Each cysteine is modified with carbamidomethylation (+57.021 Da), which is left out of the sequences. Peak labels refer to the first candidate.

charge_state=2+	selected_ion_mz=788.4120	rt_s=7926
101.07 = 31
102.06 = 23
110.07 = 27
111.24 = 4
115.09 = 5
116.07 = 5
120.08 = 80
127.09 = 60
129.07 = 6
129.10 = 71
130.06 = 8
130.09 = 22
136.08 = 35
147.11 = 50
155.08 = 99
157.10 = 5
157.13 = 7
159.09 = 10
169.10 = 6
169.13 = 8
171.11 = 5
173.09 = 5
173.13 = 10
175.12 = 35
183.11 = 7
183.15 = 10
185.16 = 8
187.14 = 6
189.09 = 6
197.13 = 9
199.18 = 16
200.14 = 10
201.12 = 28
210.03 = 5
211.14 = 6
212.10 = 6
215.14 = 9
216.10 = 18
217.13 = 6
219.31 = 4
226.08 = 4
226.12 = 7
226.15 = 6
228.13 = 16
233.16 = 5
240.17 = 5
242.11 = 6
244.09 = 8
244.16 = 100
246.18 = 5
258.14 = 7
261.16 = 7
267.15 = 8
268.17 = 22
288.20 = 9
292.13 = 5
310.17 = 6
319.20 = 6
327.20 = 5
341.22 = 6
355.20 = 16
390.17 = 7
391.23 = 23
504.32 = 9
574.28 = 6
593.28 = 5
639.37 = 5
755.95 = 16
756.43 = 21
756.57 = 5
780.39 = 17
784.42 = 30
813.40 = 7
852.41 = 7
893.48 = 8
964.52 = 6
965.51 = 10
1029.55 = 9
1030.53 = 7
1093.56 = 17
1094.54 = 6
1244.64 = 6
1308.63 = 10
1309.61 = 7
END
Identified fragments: {"imm. Q": 101.07, "imm. E": 102.06, "imm. F": 120.08, "a2": 127.09, "y1-H2O": 129.10, "y1-NH3": 130.09, "y1": 147.11, "b2": 155.08, "internal LS-CO": 173.13, "internal LS-H2O": 183.11, "internal PL-CO": 183.15, "internal LS": 201.12, "internal PL": 211.14, "internal SQ": 216.10, "y2-H2O": 226.15, "internal LF-CO": 233.16, "a3": 240.17, "y2": 244.16, "internal LF": 261.16, "b3": 268.17, "a4": 327.20, "b4": 355.20, "internal LM(ox)E": 390.17, "y3": 391.23, "y4": 504.32, "y6": 780.39, "y7": 893.48, "y8": 964.52, "y9-CH4SO": 1029.55, "y9": 1093.56}
Best hit: GPLSQEALM(ox)ELFPK, probability 99%
Mods: oxidation on M9
Molecular formula: C71H114N16O22S
Theoretical neutral mass: 1574.8014 Da
Backbone bonds with an ion: 11 of 13
Protein match: Small subunit processome component 20 homolog (UTP20, O75691)
Location: 620-633
Protein's organism: Homo sapiens
Precursor neutral mass: 1574.809 Da
Stretches of unproven order: G1-P2, M9-E10

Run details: Biological source: Homo sapiens. Sample conditions: strain: primary erythroid progenitor (CFU-E) cells; material: whole cell lysate; clinical group: healthy donor; treatment: unstimulated, growth factor deprived; method: label-free LC-MS/MS, Q Exactive. Proteins were subjected to digestion with trypsin. For these spectra the fragmentation method was HCD.